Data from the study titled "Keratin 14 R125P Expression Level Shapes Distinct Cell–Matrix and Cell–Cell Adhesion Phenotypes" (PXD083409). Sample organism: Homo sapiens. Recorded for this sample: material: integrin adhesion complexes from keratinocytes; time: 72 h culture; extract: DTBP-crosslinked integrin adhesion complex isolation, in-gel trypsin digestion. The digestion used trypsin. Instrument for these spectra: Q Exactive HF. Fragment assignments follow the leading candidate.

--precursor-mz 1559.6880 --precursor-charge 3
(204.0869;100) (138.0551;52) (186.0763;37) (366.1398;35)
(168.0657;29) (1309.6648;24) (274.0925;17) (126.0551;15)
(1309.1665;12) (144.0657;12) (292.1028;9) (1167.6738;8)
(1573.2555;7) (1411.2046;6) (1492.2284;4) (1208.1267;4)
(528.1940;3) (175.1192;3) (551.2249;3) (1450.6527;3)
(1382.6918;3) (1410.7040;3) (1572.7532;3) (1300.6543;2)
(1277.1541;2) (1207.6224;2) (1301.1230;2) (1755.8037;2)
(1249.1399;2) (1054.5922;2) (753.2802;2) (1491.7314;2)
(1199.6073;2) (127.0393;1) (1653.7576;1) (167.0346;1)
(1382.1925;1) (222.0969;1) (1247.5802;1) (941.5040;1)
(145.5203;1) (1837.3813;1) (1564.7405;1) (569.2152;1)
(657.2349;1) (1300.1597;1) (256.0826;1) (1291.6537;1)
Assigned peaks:
* 138.06 = HexNAc fragment oxonium
* 144.07 = HexNAc fragment oxonium
* 168.07 = HexNAc-2H2O oxonium
* 175.12 = y1
* 186.08 = HexNAc-H2O oxonium
* 204.09 = HexNAc oxonium
* 274.09 = NeuAc-H2O oxonium
* 292.10 = NeuAc oxonium
* 366.14 = HexHexNAc oxonium
* 528.19 = Hex2HexNAc oxonium
* 551.22 = y4
* 657.23 = HexHexNAcNeuAc oxonium
* 753.28 = y6
* 941.50 = b8
* 1054.59 = b9
* 1167.67 = b10
* 1207.62 = Y0++
* 1208.13 = Y0++ M+1
* 1247.58 = y11
* 1309.17 = Y1++
* 1309.66 = Y1++ M+1
* 1382.19 = Y1+Fuc++
* 1382.69 = Y1+Fuc++ M+1
* 1410.70 = Y2++
* 1411.20 = Y2++ M+1
* 1491.73 = Y3++
* 1492.23 = Y3++ M+1
* 1572.75 = Y4++
* 1573.26 = Y4++ M+1
Likeliest peptide: KIESINQQLLPLGN[+2262.8143]ISDNM[+15.9949]DR
Probability: 90%
Close rivals: none close
Modified residues: an N-glycan of composition HexNAc5Hex5Fuc1NeuAc1 on N14 and oxidation on M19 | Monoisotopic mass: 4676.0414 Da | Cleavages seen: 6 of 20 | Source protein: Laminin subunit alpha-3 (LAMA3, Q16787) | Residues: 2352-2372